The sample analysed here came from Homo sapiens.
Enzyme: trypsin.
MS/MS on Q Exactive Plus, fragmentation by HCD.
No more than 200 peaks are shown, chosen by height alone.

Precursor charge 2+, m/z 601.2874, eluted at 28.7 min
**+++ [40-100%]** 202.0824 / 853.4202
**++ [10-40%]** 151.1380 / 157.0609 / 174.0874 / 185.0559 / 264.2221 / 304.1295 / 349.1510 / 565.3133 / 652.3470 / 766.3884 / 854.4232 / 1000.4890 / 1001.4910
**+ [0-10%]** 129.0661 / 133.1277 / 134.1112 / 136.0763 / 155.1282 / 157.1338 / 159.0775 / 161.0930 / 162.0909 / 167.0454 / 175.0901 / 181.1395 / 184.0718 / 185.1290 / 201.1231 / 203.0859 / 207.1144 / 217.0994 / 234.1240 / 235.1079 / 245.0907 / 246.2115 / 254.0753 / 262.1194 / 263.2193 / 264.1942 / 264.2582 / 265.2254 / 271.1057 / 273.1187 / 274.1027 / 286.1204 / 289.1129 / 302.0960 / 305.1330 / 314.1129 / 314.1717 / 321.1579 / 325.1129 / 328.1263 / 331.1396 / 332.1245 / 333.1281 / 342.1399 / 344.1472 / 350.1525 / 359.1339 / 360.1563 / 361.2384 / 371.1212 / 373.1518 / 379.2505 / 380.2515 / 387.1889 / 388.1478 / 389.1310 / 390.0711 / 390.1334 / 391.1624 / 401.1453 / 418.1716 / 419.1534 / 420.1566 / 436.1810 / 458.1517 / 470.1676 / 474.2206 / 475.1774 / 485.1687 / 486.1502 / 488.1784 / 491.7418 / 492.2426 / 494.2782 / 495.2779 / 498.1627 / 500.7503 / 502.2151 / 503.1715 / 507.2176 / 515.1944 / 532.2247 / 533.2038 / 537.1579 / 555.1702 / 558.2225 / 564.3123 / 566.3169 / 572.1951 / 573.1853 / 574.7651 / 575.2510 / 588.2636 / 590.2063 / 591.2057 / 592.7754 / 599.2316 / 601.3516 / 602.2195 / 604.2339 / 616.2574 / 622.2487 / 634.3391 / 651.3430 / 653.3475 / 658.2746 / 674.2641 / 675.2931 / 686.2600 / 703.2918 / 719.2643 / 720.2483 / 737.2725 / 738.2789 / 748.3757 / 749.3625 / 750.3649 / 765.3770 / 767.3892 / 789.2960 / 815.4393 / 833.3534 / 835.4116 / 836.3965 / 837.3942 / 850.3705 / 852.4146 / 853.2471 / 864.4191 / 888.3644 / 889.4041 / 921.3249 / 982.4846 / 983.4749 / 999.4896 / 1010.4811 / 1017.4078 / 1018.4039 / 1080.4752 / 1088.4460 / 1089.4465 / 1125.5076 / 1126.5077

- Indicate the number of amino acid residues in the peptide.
  It contains 11 residues.

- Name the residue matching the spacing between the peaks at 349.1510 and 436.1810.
  A difference of 87.0300 is observed; it matches serine (S), residue mass 87.0320.

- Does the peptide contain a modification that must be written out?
  Modified: yes (a SILAC label on K11).

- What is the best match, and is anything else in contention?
  SNFSNSADDIK[Label:2H(4)] (confident, 99%)

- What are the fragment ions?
  133.1277 (y1-H2O); 134.1112 (y1-NH3); 151.1380 (y1); 159.0775 (int. SA); 174.0874 (a2); 175.0901 (a2 M+1); 184.0718 (b2-H2O); 185.0559 (b2-NH3); 202.0824 (b2); 203.0859 (b2 M+1); 207.1144 (int. FS-CO); 217.0994 (int. FS-H2O); 234.1240 (int. NF-CO); 235.1079 (int. FS); 246.2115 (y2-H2O); 262.1194 (int. NF); 264.2221 (y2); 265.2254 (y2 M+1); 271.1057 (int. SNS-H2O); 273.1187 (int. NSA); 274.1027 (int. SAD); 289.1129 (int. SNS); 302.0960 (int. ADD); 321.1579 (a3); 331.1396 (b3-H2O); 332.1245 (b3-NH3); 333.1281 (b3-NH3 M+1); 344.1472 (int. DDI); 349.1510 (b3); 350.1525 (b3 M+1); 361.2384 (y3-H2O); 379.2505 (y3); 380.2515 (y3 M+1); 388.1478 (int. NSAD); 389.1310 (int. SADD); 390.1334 (int. SADD M+1); 418.1716 (b4-H2O); 419.1534 (b4-NH3); 420.1566 (b4-NH3 M+1); 436.1810 (b4); 491.7418 (y9-H2O^2); 492.2426 (y9-H2O^2 M+1); 494.2782 (y4); 495.2779 (y4 M+1); 500.7503 (y9^2); 533.2038 (b5-NH3); 565.3133 (y5); 566.3169 (y5 M+1); 592.7754 (precursor-NH3^2); 634.3391 (y6-H2O); 652.3470 (y6); 653.3475 (y6 M+1); 748.3757 (y7-H2O); 749.3625 (y7-NH3); 750.3649 (y7-NH3 M+1); 766.3884 (y7); 767.3892 (y7 M+1); 835.4116 (y8-H2O); 836.3965 (y8-NH3); 837.3942 (y8-NH3 M+1); 853.4202 (y8); 854.4232 (y8 M+1); 921.3249 (b9-NH3); 982.4846 (y9-H2O); 1000.4890 (y9); 1001.4910 (y9 M+1)

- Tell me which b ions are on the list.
  b2, b3 and b4.